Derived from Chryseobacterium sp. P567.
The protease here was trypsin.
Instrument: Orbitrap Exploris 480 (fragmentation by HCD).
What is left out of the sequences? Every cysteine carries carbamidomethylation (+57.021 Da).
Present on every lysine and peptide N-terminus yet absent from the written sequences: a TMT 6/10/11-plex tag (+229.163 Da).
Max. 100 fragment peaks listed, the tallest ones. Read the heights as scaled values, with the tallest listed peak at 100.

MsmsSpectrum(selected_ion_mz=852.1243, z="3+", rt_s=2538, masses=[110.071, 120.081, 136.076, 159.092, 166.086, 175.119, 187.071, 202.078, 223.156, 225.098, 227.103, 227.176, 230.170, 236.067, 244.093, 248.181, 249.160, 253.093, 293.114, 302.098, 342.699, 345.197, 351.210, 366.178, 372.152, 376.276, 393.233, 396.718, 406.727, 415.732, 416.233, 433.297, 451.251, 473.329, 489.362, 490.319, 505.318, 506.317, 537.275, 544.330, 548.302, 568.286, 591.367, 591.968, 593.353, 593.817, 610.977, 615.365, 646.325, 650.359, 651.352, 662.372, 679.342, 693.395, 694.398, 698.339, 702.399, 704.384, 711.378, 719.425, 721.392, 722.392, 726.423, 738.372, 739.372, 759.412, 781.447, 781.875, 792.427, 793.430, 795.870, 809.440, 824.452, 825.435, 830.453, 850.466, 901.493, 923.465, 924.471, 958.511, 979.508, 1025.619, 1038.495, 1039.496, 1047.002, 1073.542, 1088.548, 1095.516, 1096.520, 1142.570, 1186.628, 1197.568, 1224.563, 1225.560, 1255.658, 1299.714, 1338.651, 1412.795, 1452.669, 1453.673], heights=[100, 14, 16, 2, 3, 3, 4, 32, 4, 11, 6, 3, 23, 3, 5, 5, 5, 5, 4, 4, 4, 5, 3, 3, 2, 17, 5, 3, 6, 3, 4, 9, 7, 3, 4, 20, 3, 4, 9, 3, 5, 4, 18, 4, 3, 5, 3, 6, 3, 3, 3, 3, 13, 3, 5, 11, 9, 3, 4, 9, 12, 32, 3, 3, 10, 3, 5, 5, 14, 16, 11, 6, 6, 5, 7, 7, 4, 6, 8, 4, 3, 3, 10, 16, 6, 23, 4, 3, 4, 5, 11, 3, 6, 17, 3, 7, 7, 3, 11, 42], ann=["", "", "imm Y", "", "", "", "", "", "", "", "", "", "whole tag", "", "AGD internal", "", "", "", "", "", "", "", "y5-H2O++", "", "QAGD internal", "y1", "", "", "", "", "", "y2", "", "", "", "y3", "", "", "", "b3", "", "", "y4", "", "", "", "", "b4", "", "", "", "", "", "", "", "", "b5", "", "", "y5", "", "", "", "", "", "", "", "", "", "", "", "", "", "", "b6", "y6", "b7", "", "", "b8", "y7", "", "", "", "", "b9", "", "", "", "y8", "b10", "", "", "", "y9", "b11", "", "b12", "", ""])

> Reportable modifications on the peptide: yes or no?
No reportable modification.

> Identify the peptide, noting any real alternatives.
SINASQAGDIILYEMQTGGK
Chance of being right: 99%
Close rivals: nothing close

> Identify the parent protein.
T9SS type A sorting domain-containing protein (EU348_20180, A0A411DSR9, Chryseobacterium indologenes), residues 269 to 288; it is shared, with other genes numbering 1.